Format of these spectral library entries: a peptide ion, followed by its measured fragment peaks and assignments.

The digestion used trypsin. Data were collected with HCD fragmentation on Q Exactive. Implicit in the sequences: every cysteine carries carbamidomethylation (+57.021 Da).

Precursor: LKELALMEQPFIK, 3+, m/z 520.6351
110.071 : 16
120.080 : 100 (imm(F))
127.086 : 63
129.065 : 16
129.102 : 61 (y1-18)
130.064 : 12
130.086 : 25 (y1-17)
136.075 : 34
143.117 : 43
147.112 : 51 (y1)
157.133 : 21
159.078 : 21
159.091 : 20
167.055 : 12
173.128 : 18
175.118 : 26
183.112 : 14
183.149 : 12
187.070 : 16
201.123 : 25
211.143 : 12
217.134 : 16
229.117 : 16
230.112 : 62
234.122 : 17
240.097 : 13
244.164 : 29
245.128 : 25
249.159 : 15
258.143 : 14
260.195 : 20 (y2)
261.089 : 12
299.060 : 24
320.722 : 11
333.143 : 17
358.207 : 19
398.201 : 13
425.729 : 15
435.278 : 18
442.263 : 13 (int KELA)
470.263 : 19
477.173 : 26
483.243 : 12
496.276 : 17
501.276 : 14
504.316 : 96 (y4)
545.268 : 20
555.346 : 47 (b5)
556.776 : 13
583.288 : 13
595.330 : 18 (y10^2)
614.364 : 18
615.347 : 35 (y5-17)
632.381 : 19 (y5)
647.352 : 12
668.431 : 61 (b6)
743.401 : 17 (y6-18)
761.414 : 69 (y6)
763.427 : 17
799.466 : 13 (b7)
817.459 : 16
869.558 : 23
892.451 : 42 (y7)
965.475 : 25
Assignment confidence: 98%

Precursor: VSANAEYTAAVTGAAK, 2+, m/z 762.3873
120.081 : 19
129.102 : 52 (y1-18)
136.075 : 22 (imm(Y))
147.112 : 15 (y1)
159.076 : 13
169.096 : 23 (b2-18)
173.092 : 13
175.118 : 26
186.087 : 19
186.123 : 14
187.106 : 23 (b2)
204.133 : 29
214.117 : 23
216.096 : 25
228.133 : 20
231.096 : 25
240.133 : 27 (b3-18)
241.080 : 25
259.091 : 66
273.120 : 13 (int SAN)
276.166 : 19
287.136 : 12
340.151 : 15
344.155 : 24 (int SANA)
346.208 : 16 (y4)
351.203 : 18
358.160 : 15
398.203 : 15
408.223 : 42
426.197 : 17 (b5-17)
443.226 : 22 (b5)
447.254 : 27 (y5)
473.198 : 19
523.250 : 58
537.228 : 17
546.322 : 13 (y6)
555.235 : 24 (b6-17)
575.261 : 12
617.364 : 24 (y7)
634.832 : 16
635.336 : 22
636.337 : 33
682.316 : 19
688.400 : 39 (y8)
740.889 : 24
744.328 : 19
751.359 : 28
752.888 : 21
754.363 : 14
789.443 : 70 (y9)
862.391 : 13
880.401 : 44
892.447 : 35
906.470 : 15
907.481 : 24
951.436 : 50
952.509 : 100 (y10)
987.466 : 14
1039.499 : 14
1052.488 : 39
1081.548 : 70 (y11)
1152.580 : 36 (y12)
1166.526 : 40
1266.609 : 22 (y13)
Assignment confidence: 99%